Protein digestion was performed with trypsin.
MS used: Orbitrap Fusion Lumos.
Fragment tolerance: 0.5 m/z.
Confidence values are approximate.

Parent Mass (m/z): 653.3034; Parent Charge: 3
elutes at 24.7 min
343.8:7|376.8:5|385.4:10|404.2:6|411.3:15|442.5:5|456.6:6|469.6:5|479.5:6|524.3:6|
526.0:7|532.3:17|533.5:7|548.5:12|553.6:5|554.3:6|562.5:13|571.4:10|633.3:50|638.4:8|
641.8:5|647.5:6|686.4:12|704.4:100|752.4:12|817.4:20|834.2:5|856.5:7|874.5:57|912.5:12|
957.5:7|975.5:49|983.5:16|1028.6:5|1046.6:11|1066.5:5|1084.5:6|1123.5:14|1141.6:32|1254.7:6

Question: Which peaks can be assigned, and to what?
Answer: y3 +NDR at 404.2; y4 +Q at 532.3; y5 +T at 633.3; y6 +A at 704.4; y7 +I at 817.4; y8 +G at 874.5; y9 +T at 975.5; y10 +A at 1046.6; b3 +IC[Carbamidomethyl]H at 411.3; b4 +L at 524.3; b5 +N at 638.4; b6 +N at 752.4; b6++ at 376.8; b7 +C[Carbamidomethyl] at 912.5; b8 +A at 983.5; b9 +T at 1084.5; b10 +G at 1141.6; b10++ at 571.4; b11 +I at 1254.7; y6-H2O at 686.4; y8-H2O at 856.5; y9-H2O at 957.5; y10-H2O at 1028.6; b9-H2O at 1066.5; b10-H2O at 1123.5; b10-H2O++ or y15+++ at 562.5; p-H2O+++ at 647.5

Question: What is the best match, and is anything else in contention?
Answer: IC[Carbamidomethyl]HLNNC[Carbamidomethyl]ATGIATQNDR
Posterior probability: 99%
Close rivals: n/a

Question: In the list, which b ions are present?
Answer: b3, b4, b5, b6, b7, b8, b9, b10 and b11.

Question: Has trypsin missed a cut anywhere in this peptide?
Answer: No site was missed.